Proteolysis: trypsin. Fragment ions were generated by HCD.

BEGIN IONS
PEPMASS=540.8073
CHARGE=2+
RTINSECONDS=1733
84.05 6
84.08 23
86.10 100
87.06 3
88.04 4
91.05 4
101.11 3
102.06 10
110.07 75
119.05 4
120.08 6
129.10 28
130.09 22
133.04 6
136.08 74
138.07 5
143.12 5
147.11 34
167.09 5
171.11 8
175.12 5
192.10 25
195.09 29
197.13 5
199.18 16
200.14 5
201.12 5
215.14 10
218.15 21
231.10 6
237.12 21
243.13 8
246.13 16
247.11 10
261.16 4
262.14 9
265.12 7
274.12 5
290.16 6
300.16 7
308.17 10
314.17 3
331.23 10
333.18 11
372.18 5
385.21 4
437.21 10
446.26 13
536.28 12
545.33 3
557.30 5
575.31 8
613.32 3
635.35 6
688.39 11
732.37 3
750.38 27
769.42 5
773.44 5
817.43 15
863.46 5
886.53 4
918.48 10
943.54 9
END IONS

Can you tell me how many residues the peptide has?
Peptide length = 10 residues.

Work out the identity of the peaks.
y1+ +K 147.11
y2+ +A 218.15
y3+ +I 331.23
y4+ +D 446.26
y5+ +V 545.33
y7+ +EV 773.44
y8+ +I 886.53
y9+ +G 943.54
b2+ +HG 195.09
b3+ +I 308.17
b4+ +E 437.21
b5+ +V 536.28
b6+ +V 635.35
b7+ +D 750.38
b8+ +I 863.46
y1-H2O+ 129.10
y1-NH3+ 130.09
y2-H2O+ 200.14
y2-NH3+ 201.12
b3-H2O+ 290.16
b7-H2O+ 732.37
a2+ 167.09
int. GI-CO 143.12
int. GI 171.11
int. IE-CO 215.14
int. IE 243.13
int. GIE 300.16
int. VVD 314.17
immonium E-H2O 84.05
immonium K-NH3 84.08
immonium L/I 86.10
immonium D 88.04
immonium K 101.11
immonium E 102.06
immonium H 110.07

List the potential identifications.
HGIEVVDIAK
Probability correct: 99%

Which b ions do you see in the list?
b2, b3, b4, b5, b6, b7 and b8.

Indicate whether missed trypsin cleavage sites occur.
Zero missed sites.